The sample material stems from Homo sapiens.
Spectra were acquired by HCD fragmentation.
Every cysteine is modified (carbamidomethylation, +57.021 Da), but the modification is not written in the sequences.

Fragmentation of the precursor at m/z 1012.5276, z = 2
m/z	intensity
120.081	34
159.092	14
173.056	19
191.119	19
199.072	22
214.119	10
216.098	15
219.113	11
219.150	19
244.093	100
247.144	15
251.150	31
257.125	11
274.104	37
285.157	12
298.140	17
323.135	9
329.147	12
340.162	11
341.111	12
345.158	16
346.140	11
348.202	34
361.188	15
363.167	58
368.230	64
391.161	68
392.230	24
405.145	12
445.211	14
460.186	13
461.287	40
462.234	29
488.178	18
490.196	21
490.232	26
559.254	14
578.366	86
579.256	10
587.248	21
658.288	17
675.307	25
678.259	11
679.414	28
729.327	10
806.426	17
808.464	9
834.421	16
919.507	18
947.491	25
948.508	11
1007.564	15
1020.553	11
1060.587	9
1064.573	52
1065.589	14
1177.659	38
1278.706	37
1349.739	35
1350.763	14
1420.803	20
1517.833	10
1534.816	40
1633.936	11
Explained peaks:
b3+: 244.093
y5+: 578.366
b4+: 391.161
y3+: 368.230
a4+: 363.167
y10+: 1064.573
PLHL internal: 461.287
y15+: 1534.816
y11+: 1177.659
y12+: 1278.706
y13+: 1349.739
PLH internal: 348.202
immonium F: 120.081
LH internal: 251.150
a5+: 462.234
y6+: 679.414
b5+: 490.232
b7+: 675.307
b6-NH3+: 587.248
AF-CO internal: 191.119
FV-CO internal: 219.150
b2+: 173.056
b7-NH3+: 658.288
y9+: 1007.564
a3+: 216.098
FVN internal: 361.188
FV internal: 247.144
VNA internal: 285.157
AQE internal: 329.147
NAA internal: 257.125
AF internal: 219.113
VN internal: 214.119
b8-NH3+: 729.327
y7+: 808.464
Proposed peptide: N(+0.98)GAFVNAATLGAQETPLHLV
Probability: 99%
Other possibilities: -
PTMs: deamidation on N1
Formula: C90H142N24O29
Cleavages seen: 13 of 19
Protein: Rabankyrin-5 (ANKFY1, Q9P2R3)
Residues: 311-330
Residues the ladder does not order: N1-G2, N6-A7, A12-Q13, P16-L17, H18-V20